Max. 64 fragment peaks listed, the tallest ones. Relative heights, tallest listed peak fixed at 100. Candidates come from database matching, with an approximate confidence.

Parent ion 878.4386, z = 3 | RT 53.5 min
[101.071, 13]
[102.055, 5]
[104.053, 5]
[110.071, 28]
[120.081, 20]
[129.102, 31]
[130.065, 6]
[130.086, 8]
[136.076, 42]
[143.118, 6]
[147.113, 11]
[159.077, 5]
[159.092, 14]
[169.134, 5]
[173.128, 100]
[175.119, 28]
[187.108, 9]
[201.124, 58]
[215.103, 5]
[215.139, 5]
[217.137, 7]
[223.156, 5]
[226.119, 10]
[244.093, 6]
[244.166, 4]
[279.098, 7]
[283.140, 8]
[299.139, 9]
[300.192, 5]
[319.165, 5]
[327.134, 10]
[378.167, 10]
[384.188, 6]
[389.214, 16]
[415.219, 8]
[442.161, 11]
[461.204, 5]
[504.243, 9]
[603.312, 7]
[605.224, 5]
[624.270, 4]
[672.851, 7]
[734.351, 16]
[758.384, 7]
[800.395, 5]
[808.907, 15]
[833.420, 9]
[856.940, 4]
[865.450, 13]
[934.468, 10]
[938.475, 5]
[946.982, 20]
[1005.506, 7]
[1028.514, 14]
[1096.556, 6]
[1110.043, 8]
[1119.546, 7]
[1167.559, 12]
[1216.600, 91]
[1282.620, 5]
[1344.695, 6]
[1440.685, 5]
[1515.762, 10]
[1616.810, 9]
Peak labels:
y1 +R	175.119
y3 +VD	389.214
y4 +D	504.243
y5 +V	603.312
y6 +M	734.351
y7 +V	833.420
y8 +T	934.468
y9 +A	1005.506
y10 +N	1119.546
y11 +P	1216.600
y12 +K	1344.695
y12++	672.851
y14 +GN	1515.762
y14++	758.384
y15 +T	1616.810
y15++	808.907
y16++ +L	865.450
y17++ +Y	946.982
y18++ +Y	1028.514
y19++ +Y	1110.043
y20++ +D	1167.559
b2 +TV	201.124
b3 +V	300.192
b4 +D	415.219
y15-NH3++	800.395
y16-NH3++	856.940
y17-NH3++	938.475
a2	173.128
internal TG	159.077
internal VD-CO	187.108
internal VD	215.103
internal LT	215.139
internal DY	279.098
internal PNA	283.140
internal YY-CO	299.139
internal YY	327.134
internal VDY	378.167
internal PNAT	384.188
internal DYY	442.161
internal DYYY	605.224
M immonium	104.053
Y immonium	136.076
Possible peptides:
- TVVDYYYLTGNKPNATVMVDVDR 99%
Molecular formula: C117H181N29O38S; Monoisotopic mass: 2632.2843 Da; Cleavages seen: 19 of 22; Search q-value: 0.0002; Neutral mass: 2632.294 Da; Order not fixed by the main ion series: T1-V2, G10-N11, V21-D22

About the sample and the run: Peptides were generated by digestion with trypsin. The technique used to fragment the peptides was HCD.